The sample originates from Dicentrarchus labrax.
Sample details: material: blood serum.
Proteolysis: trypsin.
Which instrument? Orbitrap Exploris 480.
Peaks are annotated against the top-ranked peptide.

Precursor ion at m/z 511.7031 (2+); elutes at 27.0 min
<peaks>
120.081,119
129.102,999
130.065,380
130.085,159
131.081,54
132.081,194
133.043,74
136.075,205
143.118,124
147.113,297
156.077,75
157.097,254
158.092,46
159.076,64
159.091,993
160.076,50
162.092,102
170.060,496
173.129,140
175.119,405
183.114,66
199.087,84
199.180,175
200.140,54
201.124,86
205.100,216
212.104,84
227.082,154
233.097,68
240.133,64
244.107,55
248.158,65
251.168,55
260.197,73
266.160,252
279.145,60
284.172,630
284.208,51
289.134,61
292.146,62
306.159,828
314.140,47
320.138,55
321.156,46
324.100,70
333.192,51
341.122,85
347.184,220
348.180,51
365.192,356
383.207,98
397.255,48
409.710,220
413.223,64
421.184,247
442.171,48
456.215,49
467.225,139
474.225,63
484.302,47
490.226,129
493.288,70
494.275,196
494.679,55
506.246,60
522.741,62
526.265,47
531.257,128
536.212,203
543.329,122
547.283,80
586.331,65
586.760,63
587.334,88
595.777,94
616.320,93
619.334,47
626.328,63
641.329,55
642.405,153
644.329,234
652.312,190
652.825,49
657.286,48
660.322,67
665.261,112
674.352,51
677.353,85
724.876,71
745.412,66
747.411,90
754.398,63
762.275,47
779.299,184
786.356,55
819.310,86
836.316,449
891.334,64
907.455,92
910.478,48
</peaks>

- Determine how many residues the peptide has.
  It has 8 residues.

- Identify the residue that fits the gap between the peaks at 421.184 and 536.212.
  Taking the difference yields 115.028, in agreement with asparagine (N) with deamidation, residue mass 115.027.

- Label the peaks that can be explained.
  175.119 [y1]; 306.159 [y2]; 421.184 [y3]; 536.212 [y4]; 665.261 [y5]; 779.299 [y6]; 836.316 [y7]; 244.107 [b2]; 158.092 [y1-NH3]; 289.134 [y2-NH3]; 762.275 [y6-NH3]; 341.122 [b3-NH3]; 159.091 [imm. W]

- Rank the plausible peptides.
  WGNEN[Deamidated]DMR
P(correct): 99%

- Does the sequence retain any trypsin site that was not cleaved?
  None were missed.

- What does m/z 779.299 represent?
  mz=779.299; ion=y6; description=the last 6 residues (NENDMR), charge 1+